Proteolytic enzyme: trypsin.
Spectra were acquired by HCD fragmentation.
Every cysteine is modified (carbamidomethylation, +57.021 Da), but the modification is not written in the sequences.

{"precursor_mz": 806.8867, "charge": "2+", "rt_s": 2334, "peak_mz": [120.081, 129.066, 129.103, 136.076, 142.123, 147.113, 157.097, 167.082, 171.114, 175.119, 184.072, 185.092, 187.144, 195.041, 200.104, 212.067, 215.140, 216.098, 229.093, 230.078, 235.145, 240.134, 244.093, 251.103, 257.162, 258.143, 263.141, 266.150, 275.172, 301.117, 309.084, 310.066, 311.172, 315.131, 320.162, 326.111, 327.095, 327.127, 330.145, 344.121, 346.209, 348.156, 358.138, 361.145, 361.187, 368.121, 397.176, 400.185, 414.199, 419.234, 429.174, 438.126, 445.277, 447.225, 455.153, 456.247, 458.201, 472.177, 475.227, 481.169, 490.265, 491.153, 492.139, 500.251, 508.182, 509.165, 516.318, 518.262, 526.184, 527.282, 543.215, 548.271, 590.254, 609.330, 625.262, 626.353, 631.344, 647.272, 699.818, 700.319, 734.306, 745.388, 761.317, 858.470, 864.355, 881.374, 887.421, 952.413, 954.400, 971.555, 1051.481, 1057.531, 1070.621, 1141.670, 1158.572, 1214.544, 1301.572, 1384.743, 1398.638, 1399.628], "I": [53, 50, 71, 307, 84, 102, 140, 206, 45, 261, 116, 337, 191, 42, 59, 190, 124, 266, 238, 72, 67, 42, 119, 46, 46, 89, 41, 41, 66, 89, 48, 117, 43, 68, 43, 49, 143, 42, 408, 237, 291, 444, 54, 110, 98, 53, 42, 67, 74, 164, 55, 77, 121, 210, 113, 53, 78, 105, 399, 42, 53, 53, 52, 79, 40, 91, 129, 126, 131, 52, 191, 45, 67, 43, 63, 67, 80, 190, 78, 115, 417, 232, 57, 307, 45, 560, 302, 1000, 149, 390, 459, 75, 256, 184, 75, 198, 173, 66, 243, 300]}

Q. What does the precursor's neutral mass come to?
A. That works out to 1611.759 Da: (m/z − 1.00728) × 2.

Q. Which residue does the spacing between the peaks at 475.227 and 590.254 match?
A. Difference 115.027, in line with aspartate (D) (residue mass 115.027).

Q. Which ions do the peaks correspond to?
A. y1 = 175.12, y4 = 475.23, y5 = 590.25, y6 = 647.27, y7 = 734.31, y8 = 881.37, y9 = 952.41, y10 = 1051.48, y11 = 1214.54, y12 = 1301.57, y13 = 1398.64, y13^2 = 699.82, b2 = 215.14, y3-NH3 = 330.15, y4-NH3 = 458.20, y8-NH3 = 864.36, a2 = 187.14, internal-GDQ = 301.12, internal-PSY = 348.16, internal-GDQG = 358.14, internal-PSYV = 447.23, internal-PSYVA = 518.26, imm F = 120.08, imm Y = 136.08, y13^2 isotope = 700.32

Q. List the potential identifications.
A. ITPSYVAFSGDQGDR [99%]
Probable second peptide in the scan: NNDQAVLLNDAVAQK (2+, m/z 806.92): y1 = 147.11, b2 = 229.09, y2 = 275.17, b3 = 344.12, y3 = 346.21, y4 = 445.28, b4 = 472.18, y5 = 516.32, b5 = 543.22, y6 = 631.34, y7 = 745.39, y8 = 858.47, y9 = 971.56, y10 = 1070.62, y13 = 1384.74